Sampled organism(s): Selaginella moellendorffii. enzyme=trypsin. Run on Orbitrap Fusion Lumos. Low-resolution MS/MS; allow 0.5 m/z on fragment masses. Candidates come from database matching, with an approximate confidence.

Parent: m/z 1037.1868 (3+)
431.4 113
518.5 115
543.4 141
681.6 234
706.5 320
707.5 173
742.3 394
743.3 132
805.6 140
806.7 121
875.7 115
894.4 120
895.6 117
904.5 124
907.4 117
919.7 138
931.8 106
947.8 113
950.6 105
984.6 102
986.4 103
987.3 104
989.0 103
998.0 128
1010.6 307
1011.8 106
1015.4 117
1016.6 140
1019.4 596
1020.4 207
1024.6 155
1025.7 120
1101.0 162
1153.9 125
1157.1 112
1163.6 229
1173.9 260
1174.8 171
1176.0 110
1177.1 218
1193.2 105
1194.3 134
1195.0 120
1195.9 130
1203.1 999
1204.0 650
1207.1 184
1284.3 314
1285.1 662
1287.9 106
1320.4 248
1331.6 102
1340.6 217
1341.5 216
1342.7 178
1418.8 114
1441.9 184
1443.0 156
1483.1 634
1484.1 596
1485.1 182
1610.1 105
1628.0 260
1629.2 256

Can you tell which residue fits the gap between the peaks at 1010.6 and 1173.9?
Spacing 163.3 -> tyrosine (Y), residue mass 163.1.

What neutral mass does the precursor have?
Take the m/z, subtract 1.00728, multiply what remains by 3, and you get 3108.539 Da.

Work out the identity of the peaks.
431.4: y4, 518.5: y5, 543.4: b5, 681.6: y6, 706.5: b6, 707.5: b6 13C, 742.3: y13^2+, 805.6: b14-18^2+, 904.5: b8, 919.7: b16^2+, 1010.6: y9, 1011.8: y9 13C, 1173.9: y10, 1174.8: y10 13C, 1195.9: b10, 1203.1: y21^2+, 1284.3: y22^2+, 1287.9: b22-18^2+, 1340.6: b23^2+, 1441.9: b12, 1443.0: b12 13C, 1483.1: y13, 1484.1: y13 13C, 1628.0: b14, 1629.2: b14 13C

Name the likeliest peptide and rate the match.
DDLQAYPTQYFVSVPLVYDTLYSGVQK (prob. 99%)